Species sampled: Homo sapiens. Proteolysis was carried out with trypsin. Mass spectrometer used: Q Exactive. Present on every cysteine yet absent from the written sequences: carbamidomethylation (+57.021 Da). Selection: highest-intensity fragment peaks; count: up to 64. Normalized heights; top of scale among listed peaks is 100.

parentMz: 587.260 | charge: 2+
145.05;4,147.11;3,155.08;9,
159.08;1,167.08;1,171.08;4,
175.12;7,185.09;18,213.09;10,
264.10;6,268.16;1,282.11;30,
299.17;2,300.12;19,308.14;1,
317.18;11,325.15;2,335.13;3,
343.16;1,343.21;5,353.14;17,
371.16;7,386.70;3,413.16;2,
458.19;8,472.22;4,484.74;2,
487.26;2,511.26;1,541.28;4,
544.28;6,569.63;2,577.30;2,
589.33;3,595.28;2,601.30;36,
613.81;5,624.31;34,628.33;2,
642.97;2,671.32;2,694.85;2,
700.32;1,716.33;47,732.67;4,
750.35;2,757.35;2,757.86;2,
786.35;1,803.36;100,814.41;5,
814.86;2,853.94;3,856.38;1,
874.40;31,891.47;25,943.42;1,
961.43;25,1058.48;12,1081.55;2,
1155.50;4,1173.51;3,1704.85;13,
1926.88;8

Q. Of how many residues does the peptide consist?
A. 13 residues in total.

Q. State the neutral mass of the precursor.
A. That works out to 1172.505 Da: (m/z − 1.00728) × 2.

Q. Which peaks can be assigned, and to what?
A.
ion	m/z
internal SA	159.08
y1+	175.12
a2+	185.09
b2+	213.09
b3-H2O+	282.11
b3+	300.12
a4+	343.16
y3+	343.21
b4-H2O+	353.14
b4+	371.16
b5+	458.19
y11-H2O++	472.22
y5+	487.26
y6+	544.28
y7+	601.30
y8+	716.33
y9+	803.36
y10-H2O+	856.38
y10+	874.40
y11-H2O+	943.42
y11+	961.43
y12+	1058.48
prec+	1173.51

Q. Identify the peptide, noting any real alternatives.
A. DPSASN(+0.98)GGGSPAR
Match confidence: 0.99

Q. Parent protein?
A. Vinexin (SORBS3, O60504), residues 364 to 376.

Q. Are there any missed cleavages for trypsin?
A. No.

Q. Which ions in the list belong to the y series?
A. y1, y3, y5, y6, y7, y8, y9, y10, y11 and y12.